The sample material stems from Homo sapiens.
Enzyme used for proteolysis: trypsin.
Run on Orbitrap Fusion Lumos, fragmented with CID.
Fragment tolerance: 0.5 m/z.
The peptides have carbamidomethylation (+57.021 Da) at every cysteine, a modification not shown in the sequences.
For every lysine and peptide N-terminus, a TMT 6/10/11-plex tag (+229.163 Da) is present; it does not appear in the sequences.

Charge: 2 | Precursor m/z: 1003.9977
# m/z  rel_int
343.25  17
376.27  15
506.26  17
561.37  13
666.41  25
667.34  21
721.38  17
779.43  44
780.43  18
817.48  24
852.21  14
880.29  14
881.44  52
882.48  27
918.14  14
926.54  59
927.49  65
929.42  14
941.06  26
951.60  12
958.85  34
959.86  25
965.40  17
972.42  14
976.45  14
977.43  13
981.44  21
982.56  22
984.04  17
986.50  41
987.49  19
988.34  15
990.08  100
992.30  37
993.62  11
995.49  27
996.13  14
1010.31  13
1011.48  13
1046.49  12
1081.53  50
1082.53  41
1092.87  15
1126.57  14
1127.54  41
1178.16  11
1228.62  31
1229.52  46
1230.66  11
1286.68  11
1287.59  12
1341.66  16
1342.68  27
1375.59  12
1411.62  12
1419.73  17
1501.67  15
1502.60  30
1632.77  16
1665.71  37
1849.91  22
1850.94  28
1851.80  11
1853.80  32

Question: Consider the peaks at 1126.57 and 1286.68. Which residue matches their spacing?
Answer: The difference is 160.11, which corresponds to cysteine (C) with carbamidomethylation, residue mass 160.03.

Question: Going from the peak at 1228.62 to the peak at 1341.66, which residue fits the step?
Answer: Difference 113.04, in line with leucine or isoleucine (L/I) (residue mass 113.08).

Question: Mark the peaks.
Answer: 926.54: b5, 881.44: y5, 1081.53: y7, 779.43: b4, 1082.53: y7 isotope, 1228.62: y8, 882.48: y5 isotope, 666.41: b3, 780.43: b4 isotope, 506.26: b2, 343.25: b1, 721.38: y4, 1341.66: y9, 376.27: y1, 1501.67: y10, 1126.57: b7, 561.37: y3, 1287.59: b8 isotope, 1286.68: b8

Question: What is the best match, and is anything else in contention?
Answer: LYCLFAECCGQK
How sure: 0.99

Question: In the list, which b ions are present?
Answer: b1, b2, b3, b4, b5, b7 and b8.